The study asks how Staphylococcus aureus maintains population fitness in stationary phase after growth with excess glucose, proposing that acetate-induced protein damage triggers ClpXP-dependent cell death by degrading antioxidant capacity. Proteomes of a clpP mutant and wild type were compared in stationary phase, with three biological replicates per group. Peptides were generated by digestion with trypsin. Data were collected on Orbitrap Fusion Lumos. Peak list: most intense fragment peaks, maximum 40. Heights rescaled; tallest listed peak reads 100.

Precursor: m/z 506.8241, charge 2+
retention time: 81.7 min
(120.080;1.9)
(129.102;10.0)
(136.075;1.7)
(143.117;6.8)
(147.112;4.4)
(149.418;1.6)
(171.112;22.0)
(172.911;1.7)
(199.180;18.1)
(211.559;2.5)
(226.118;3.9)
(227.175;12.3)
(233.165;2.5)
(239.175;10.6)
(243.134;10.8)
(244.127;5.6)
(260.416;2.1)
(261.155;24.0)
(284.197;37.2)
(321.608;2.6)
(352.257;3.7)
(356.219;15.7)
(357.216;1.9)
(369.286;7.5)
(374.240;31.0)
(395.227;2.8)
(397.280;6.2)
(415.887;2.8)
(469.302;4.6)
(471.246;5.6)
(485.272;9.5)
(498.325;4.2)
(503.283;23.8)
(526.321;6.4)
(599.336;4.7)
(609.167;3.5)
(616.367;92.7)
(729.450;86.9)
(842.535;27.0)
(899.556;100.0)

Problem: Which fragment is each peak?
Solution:
147.11: y_1 +K
261.16: y_2 +N
374.24: y_3 +L
503.28: y_4 +E
616.37: y_5 +L
729.45: y_6 +L
842.54: y_7 +L
899.56: y_8 +G
171.11: b_2 +LG
284.20: b_3 +L
397.28: b_4 +L
129.10: y_1-H2O
244.13: y_2-NH3
357.22: y_3-NH3
485.27: y_4-H2O
599.34: y_5-NH3
356.22: y_6-H2O^2+
143.12: a_2
369.29: a_4
199.18: int. LL-CO
227.18: int. LL
243.13: int. LE
469.30: int. LLLE

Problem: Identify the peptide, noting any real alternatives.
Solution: LGLLLELNK [99%]

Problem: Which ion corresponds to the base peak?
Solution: m/z 899.556: y_8, the last 8 residues (GLLLELNK), charge 1+.

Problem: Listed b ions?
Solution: b2, b3 and b4.

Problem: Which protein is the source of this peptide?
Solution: Luciferase (QU38_14100, A0AA40JJA9), residues 148 to 156 (not unique: other genes encoding it, 5).

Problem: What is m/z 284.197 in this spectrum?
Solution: m/z 284.197: b_3, the first 3 residues (LGL), charge 1+.